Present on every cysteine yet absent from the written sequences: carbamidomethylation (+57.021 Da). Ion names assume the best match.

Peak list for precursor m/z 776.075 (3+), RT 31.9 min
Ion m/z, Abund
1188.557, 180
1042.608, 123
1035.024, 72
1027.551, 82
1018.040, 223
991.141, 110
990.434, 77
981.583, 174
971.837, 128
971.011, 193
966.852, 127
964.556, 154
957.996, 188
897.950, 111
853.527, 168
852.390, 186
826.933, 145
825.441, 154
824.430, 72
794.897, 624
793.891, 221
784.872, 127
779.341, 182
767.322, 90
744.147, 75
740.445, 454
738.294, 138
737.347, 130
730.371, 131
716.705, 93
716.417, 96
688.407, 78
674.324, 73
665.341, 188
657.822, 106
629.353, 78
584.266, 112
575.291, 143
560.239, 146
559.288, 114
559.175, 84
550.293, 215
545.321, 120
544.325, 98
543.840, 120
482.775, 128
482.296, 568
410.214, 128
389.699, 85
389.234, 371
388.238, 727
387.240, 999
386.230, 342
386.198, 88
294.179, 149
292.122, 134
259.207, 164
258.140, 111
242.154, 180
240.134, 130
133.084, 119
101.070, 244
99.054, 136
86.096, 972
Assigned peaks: 294.179 [y2], 544.325 [y4], 740.445 [y6], 853.527 [y7], 981.583 [y8], 825.441 [y14(2+)], 971.011 [y16(2+)], 1035.024 [y17(2+)], 258.140 [b3], 386.198 [b4], 964.556 [y8-NH3], 482.775 [y8-NH3(2+)], 240.134 [b3-H2O], 86.096 [Imm-L/I], 101.070 [Imm-Q]
Sequence: GSLQYQFGSELLQLPVHLFK and a sodium ion in place of a proton (+21.982 Da), position not fixed by the fragments, probability 40%
Precursor neutral mass: 2325.203 Da

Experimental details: Proteolysis was carried out with trypsin. Spectra were acquired by CID fragmentation.